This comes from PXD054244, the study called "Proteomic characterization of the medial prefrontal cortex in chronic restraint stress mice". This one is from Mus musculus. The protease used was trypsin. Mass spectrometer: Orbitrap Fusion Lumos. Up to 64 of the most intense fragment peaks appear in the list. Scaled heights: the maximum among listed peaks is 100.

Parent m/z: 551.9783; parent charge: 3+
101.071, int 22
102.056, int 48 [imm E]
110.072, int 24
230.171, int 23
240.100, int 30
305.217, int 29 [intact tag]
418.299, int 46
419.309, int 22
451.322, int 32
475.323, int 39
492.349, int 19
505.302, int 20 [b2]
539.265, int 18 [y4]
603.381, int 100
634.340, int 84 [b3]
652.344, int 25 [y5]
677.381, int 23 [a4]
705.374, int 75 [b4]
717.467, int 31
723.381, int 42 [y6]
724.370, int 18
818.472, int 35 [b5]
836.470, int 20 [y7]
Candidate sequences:
1. [TMTpro]-AEEAIIALSNYR (0.99)
Formula: C67[13C]7H121N17[15N]2O23; Theoretical neutral mass: 1652.9058 Da; Share of listed intensity explained: 51%; Cleavages seen: 7 of 11; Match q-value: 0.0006; Taxon: Mus musculus